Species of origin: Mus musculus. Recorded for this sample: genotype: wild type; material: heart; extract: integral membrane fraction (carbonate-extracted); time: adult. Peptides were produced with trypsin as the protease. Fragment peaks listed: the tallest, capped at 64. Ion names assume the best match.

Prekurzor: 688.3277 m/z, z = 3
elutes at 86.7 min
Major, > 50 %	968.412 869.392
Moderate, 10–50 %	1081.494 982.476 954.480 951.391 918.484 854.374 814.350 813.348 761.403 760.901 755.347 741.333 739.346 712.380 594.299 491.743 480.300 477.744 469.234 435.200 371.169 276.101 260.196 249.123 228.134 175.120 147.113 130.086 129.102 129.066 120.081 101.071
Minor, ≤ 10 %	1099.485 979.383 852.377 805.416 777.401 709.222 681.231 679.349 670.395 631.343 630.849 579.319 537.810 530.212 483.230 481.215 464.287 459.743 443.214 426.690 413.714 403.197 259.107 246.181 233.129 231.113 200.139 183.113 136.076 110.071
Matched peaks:
a2 101.071
immonium H 110.071
immonium F 120.081
b2 129.066
y1-H2O 129.102
y1-NH3 130.086
y1 147.113
internal NI-CO 200.139
internal NI 228.134
y2 260.196
b3 276.101
b4-H2O 371.169
b8-NH3^2 426.690
b8^2 435.200
y4 464.287
internal THQN 481.215
b9-NH3^2 483.230
b9^2 491.743
y5 579.319
y6 739.346
b7 755.347
b8-NH3 852.377
y7 854.374
b8 869.392
b9-CH4SO 918.484
y8-NH3 951.391
a9 954.480
y8 968.412
b9 982.476
y9 1081.494
Assignment: GAM(+15.99)ITHQNIINDC(+57.02)S(+27.99)GFIK
Estimated probability: 90%
Modified residues: oxidation on M3, carbamidomethylation on C13 and formylation on S14 | Elemental formula: C87H139N25O29S2 | Theoretical neutral mass: 2061.9612 Da | Bond coverage: 12 of 17 | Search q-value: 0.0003 | Protein match: Long-chain-fatty-acid--CoA ligase 1 (Acsl1, P41216) | Residues: 286-303 | Taxon: Mus musculus | Residues whose order the peaks leave open: G1-A2, I4-Q7, G15-F16